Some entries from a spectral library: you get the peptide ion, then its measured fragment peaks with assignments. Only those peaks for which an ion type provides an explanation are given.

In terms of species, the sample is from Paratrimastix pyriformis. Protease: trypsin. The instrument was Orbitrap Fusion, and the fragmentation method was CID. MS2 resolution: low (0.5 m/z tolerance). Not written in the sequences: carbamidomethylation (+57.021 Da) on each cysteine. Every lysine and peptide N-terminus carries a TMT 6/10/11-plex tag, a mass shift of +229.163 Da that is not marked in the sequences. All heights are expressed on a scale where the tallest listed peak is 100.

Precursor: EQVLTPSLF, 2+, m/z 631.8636
```
mz[463.2] = 78 (y4)
mz[464.2] = 4 (y4 isotope)
mz[487.2] = 2 (b2)
mz[564.2] = 20 (y5)
mz[565.2] = 2 (y5 isotope)
mz[586.3] = 5 (b3)
mz[622.9] = 37 (parent-H2O++)
mz[699.3] = 22 (b4)
mz[800.5] = 100 (b5)
mz[966.5] = 5 (b7-H2O)
mz[984.5] = 4 (b7)
mz[1097.7] = 2 (b8)
```
Conf.: 0.99

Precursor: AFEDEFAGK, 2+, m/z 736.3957
```
mz[273.3] = 5 (a1)
mz[301.2] = 14 (b1)
mz[376.3] = 8 (y1)
mz[420.4] = 5 (a2)
mz[433.3] = 27 (y2)
mz[434.2] = 2 (y2 isotope)
mz[448.3] = 12 (b2)
mz[504.3] = 24 (y3)
mz[505.2] = 2 (y3 isotope)
mz[549.3] = 6 (a3)
mz[577.3] = 23 (b3)
mz[578.4] = 2 (b3 isotope)
mz[651.3] = 30 (y4)
mz[652.3] = 3 (y4 isotope)
mz[692.4] = 100 (b4)
mz[727.4] = 22 (parent-H2O++)
mz[762.4] = 13 (y5-H2O)
mz[780.4] = 73 (y5)
mz[793.4] = 4 (a5)
mz[821.4] = 31 (b5)
mz[877.5] = 4 (y6-H2O)
mz[895.4] = 27 (y6)
mz[896.5] = 2 (y6 isotope)
mz[940.5] = 3 (a6)
mz[968.5] = 21 (b6)
mz[969.7] = 1 (b6 isotope)
mz[1006.5] = 3 (y7-H2O)
mz[1011.5] = 3 (a7)
mz[1024.5] = 15 (y7)
mz[1039.6] = 20 (b7)
mz[1096.5] = 8 (b8)
mz[1097.4] = 1 (b8 isotope)
mz[1171.7] = 27 (y8)
mz[1172.8] = 4 (y8 isotope)
```
Conf.: 0.99